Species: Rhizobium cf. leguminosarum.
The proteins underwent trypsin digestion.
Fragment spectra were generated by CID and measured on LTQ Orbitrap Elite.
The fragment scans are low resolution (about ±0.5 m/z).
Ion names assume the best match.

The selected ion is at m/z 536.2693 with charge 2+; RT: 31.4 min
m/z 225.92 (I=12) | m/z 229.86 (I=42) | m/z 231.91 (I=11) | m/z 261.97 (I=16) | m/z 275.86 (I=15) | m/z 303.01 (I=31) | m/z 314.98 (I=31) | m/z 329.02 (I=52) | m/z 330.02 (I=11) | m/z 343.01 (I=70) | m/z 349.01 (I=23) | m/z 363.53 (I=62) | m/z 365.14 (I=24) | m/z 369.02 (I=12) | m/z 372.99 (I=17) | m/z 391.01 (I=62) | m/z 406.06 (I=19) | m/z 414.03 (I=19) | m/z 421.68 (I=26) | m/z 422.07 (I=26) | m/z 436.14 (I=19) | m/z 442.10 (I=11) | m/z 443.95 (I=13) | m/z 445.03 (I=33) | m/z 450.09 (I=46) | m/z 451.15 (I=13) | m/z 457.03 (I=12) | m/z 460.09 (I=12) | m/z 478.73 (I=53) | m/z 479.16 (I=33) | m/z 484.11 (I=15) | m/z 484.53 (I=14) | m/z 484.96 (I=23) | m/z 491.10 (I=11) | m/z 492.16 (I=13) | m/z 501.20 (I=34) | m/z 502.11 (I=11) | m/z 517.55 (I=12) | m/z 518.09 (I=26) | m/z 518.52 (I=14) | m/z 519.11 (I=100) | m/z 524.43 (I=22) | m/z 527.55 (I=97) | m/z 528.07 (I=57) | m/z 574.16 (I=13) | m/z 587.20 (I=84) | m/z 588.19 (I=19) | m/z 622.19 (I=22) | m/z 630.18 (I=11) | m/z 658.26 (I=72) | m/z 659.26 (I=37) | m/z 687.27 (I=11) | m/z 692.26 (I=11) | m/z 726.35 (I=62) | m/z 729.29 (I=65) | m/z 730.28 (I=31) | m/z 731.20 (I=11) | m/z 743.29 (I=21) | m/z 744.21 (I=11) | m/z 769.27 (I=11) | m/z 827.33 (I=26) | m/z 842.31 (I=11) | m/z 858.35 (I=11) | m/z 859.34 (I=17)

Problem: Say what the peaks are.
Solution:
mz,ion
231.91,y2 +GR
303.01,y3 +A
450.09,y4 +F
587.20,y5 +H
658.26,y6 +A
729.29,y7 +A
365.14,y7++
842.31,y8 +L
421.68,y8++
478.73,y9++ +N
229.86,b2 +DN
343.01,b3 +L
414.03,b4 +A
622.19,b6 +AH
769.27,b7 +F
314.98,a3
451.15,y4 13C
588.19,y5 13C
659.26,y6 13C
730.28,y7 13C

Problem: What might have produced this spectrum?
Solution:
1) DNLAAHFAGR: 99%